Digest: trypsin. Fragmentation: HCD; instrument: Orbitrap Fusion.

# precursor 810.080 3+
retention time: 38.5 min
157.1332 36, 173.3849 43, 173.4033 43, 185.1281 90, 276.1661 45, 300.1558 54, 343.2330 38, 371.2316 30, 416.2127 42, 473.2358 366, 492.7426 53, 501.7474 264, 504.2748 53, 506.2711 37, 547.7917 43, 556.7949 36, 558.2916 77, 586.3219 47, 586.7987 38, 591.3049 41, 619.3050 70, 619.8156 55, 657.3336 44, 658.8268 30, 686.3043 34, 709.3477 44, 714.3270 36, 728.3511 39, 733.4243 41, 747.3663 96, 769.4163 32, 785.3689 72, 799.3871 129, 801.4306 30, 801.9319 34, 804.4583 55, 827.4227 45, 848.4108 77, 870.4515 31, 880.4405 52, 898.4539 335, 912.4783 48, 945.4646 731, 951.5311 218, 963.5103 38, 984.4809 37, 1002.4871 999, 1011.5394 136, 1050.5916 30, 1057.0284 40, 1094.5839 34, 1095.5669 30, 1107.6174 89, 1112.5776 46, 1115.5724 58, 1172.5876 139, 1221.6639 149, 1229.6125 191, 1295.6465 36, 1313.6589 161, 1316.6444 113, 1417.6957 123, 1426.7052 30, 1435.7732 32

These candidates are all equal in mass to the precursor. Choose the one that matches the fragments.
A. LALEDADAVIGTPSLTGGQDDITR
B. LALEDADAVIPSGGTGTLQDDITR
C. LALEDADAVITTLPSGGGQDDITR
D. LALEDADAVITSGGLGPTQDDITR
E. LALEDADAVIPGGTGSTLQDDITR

Answer: D
Matched b and y ions per candidate: 11 for A, 11 for B, 14 for C, 25 for D and 11 for E.

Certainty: very high, 99%
Explained peaks: 1002.49 = y9, 945.46 = y8, 473.24 = y8(2+), 898.45 = b9, 501.75 = y9(2+), 1229.61 = y12, 1313.66 = b14, 1172.59 = y11, 1011.54 = b10, 799.39 = b8, 1417.70 = y14, 1316.64 = y13, 747.37 = y6, 185.13 = b2, 558.29 = y10(2+), 848.41 = y7, 619.31 = y5, 1115.57 = y10, 492.74 = y9-H2O(2+), 504.27 = y4, 880.44 = b9-H2O, 1112.58 = b11, 276.17 = y2, 709.35 = y14(2+), 728.35 = b7, 586.80 = y11(2+), 984.48 = y9-H2O, 1295.65 = b14-H2O, 157.13 = a2, 1094.58 = b11-H2O, 870.45 = a9, 658.83 = y13(2+)